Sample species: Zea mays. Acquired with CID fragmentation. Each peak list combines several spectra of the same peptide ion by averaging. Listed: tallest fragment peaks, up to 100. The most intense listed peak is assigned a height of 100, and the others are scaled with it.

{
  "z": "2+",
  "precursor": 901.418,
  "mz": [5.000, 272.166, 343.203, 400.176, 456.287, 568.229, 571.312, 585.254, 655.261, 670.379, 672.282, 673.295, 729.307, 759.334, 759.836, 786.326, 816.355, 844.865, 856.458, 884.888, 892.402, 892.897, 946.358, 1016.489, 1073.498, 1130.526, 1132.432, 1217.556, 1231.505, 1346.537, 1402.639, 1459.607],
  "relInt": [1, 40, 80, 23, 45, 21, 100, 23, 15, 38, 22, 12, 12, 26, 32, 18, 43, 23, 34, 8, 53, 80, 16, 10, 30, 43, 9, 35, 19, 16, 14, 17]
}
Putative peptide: LGNN[Deamidated]GQSGGC[Carbamidomethyl]WVDIAPR
Posterior probability: 90%
Other possibilities: LGN[Deamidated]NGQSGGC[Carbamidomethyl]WVDIAPR (confidence 5%)
These differ only in where the modification sits.
Calculated mass: 1800.8213 Da
Backbone bonds with an ion: 14 of 16
Source protein: DIBOA-glucoside dioxygenase BX6 (BX6, Q84TC2)
Taxon: Zea mays
Order not fixed by the main ion series: G5-Q6, P16-R17
Ions assigned under the best match: 272.166 -> y2; 343.203 -> y3; 400.176 -> b4; 456.287 -> y4; 568.229 -> b6-17; 571.312 -> y5; 585.254 -> b6; 655.261 -> b7-17; 670.379 -> y6; 672.282 -> b7; 673.295 -> b7 13C; 729.307 -> b8; 759.334 -> y14^2; 759.836 -> y14^2 13C; 786.326 -> b9; 816.355 -> y15^2; 844.865 -> y16^2; 856.458 -> y7; 892.402 -> p-18^2; 892.897 -> p-17^2; 946.358 -> b10; 1016.489 -> y8; 1073.498 -> y9; 1130.526 -> y10; 1132.432 -> b11; 1217.556 -> y11; 1231.505 -> b12; 1346.537 -> b13; 1402.639 -> y13; 1459.607 -> b14